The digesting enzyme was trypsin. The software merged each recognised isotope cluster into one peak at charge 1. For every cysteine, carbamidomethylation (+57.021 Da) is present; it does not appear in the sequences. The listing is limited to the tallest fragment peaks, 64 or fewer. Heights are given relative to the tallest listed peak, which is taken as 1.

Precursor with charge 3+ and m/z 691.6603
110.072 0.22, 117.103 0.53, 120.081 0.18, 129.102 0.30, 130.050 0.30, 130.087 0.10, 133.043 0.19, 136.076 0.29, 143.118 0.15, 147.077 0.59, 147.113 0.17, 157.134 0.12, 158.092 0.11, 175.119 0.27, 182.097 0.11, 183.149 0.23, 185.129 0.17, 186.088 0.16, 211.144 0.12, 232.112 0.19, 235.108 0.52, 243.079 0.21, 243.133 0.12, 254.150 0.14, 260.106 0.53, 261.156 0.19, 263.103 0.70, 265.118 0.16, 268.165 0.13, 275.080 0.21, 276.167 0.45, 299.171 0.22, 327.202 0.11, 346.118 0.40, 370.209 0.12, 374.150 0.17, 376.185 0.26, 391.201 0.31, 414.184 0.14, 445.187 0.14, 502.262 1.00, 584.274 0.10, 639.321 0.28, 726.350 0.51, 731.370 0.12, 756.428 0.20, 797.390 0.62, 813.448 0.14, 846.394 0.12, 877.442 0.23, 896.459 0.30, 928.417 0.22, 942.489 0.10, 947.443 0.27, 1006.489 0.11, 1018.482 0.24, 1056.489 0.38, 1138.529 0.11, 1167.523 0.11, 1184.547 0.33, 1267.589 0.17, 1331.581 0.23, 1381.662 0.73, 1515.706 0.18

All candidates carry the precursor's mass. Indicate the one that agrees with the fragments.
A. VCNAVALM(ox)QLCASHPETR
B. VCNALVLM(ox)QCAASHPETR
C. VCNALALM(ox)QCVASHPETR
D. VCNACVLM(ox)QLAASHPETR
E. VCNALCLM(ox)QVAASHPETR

(C)
Compare the matched b and y ions: 9 for A, 10 for B, 14 for C, 9 for D and 10 for E.

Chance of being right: 99%
Peaks accounted for: [(110.072, "immonium H"), (133.043, "immonium C(cam)"), (158.092, "y1-NH3"), (175.119, "y1"), (232.112, "a2"), (260.106, "b2"), (276.167, "y2"), (299.171, "int. NAL"), (346.118, "int. CNA"), (370.209, "int. NALA"), (374.150, "b3"), (445.187, "b4"), (502.262, "y4"), (639.321, "y5"), (726.350, "y6"), (797.390, "y7"), (896.459, "y8"), (1056.489, "y9"), (1167.523, "y10-NH3"), (1184.547, "y10"), (1267.589, "y11-CH4SO"), (1331.581, "y11"), (1515.706, "y13")]